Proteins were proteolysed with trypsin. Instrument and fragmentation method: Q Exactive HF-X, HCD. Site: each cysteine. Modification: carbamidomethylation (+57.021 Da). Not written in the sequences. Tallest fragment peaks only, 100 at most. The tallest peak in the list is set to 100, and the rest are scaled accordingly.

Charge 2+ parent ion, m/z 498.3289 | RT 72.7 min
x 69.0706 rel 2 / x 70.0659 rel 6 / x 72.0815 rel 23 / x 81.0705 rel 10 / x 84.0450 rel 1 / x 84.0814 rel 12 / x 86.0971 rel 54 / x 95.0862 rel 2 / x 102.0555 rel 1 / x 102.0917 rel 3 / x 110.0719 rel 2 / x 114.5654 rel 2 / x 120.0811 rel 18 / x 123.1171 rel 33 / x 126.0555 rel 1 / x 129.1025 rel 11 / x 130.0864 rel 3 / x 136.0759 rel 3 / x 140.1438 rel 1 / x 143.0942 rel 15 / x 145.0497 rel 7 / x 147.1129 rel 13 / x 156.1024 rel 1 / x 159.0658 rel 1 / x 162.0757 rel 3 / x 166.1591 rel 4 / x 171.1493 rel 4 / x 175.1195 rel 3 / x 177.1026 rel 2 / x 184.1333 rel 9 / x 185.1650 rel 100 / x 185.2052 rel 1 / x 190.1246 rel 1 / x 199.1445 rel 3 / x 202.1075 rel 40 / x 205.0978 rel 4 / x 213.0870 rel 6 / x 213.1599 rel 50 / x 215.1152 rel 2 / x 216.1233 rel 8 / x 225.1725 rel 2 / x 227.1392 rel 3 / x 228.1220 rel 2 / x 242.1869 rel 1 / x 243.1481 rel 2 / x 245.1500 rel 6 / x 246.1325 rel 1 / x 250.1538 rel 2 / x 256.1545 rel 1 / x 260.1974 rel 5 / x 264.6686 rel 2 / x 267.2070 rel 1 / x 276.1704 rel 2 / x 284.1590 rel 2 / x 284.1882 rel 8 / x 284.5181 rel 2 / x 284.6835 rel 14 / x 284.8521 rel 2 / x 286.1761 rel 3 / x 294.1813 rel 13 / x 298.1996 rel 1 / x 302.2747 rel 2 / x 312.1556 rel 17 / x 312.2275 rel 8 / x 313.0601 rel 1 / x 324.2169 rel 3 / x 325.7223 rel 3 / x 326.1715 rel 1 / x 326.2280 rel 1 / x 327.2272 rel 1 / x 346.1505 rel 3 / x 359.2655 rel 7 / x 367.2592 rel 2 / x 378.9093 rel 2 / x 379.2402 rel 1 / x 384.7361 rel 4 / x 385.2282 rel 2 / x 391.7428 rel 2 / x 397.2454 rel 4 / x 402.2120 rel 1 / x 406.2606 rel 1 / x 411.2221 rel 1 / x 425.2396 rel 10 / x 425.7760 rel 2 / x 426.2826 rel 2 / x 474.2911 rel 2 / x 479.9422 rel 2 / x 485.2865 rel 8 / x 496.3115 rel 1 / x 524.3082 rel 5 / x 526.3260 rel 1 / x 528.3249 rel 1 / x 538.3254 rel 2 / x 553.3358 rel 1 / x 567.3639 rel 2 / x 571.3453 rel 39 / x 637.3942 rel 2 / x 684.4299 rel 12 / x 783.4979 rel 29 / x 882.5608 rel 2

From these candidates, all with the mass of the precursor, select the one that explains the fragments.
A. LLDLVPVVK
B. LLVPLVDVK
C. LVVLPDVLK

Candidate C, LVVLPDVLK. The b and y ion matches total 2 for A, 2 for B and 12 for C.

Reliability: 0.99
Peak labels:
70.07 → immonium P
72.08 → immonium V
84.08 → immonium K-NH3
86.10 → immonium L/I
129.10 → y1-H2O
130.09 → y1-NH3
147.11 → y1
171.15 → internal-VV-CO
185.17 → a2
199.14 → internal-VV
213.09 → internal-PD
213.16 → b2
242.19 → y2-H2O
260.20 → y2
286.18 → y5^2
312.16 → internal-PDV
312.23 → b3
326.17 → internal-LPD
359.27 → y3
425.24 → internal-VLPD
474.29 → y4
553.34 → y5-H2O
571.35 → y5
637.39 → b6
684.43 → y6
783.50 → y7
882.56 → y8